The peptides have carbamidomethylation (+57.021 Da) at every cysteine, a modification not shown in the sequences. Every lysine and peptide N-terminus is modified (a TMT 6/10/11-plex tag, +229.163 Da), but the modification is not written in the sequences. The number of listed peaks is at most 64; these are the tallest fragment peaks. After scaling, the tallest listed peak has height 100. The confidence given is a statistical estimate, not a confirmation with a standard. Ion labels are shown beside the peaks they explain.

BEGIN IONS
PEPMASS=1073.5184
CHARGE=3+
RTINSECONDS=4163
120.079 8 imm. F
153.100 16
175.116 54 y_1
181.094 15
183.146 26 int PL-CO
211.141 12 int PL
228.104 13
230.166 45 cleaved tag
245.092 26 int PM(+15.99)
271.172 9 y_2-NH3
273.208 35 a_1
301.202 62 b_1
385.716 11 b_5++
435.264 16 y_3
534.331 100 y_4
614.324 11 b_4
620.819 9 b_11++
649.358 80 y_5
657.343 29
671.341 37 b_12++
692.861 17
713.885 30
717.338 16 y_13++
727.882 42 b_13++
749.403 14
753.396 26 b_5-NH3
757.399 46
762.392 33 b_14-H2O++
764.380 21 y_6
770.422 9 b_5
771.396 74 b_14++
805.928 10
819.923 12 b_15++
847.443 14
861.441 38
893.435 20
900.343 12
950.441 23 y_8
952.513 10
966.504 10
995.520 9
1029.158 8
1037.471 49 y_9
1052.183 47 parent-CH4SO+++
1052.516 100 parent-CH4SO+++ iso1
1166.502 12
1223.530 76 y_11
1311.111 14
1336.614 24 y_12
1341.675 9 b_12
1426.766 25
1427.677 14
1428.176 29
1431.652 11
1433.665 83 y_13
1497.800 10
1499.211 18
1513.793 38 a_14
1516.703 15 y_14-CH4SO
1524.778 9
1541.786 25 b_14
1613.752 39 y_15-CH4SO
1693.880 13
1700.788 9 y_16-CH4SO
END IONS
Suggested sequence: APSERPGTSAGTLSPM(+15.99)PLGESGEDDVFLR (0.99)
Calculated monoisotopic mass: 3217.5764 Da; Precursor mass error: -13.4 ppm; Share of listed intensity explained: 74%; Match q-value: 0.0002; Protein: PH and SEC7 domain-containing protein 3 (Psd3, Q2PFD7); Location: 353-381; Taxon: Mus musculus; Observed mass: 3217.533 Da; Order taken from the database: P2-E4, P6-G11, G19-E20, G22-E23, F27-L28

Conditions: The sample analysed here came from Mus musculus. Sample conditions: run type: fraction series; material: striatum; mixed conditions: vehicle + L-dopa and sitagliptin + L-dopa; fraction: fraction 11. The sample was digested using trypsin. Tandem mass spectra were obtained on Orbitrap Exploris 240 by means of HCD fragmentation.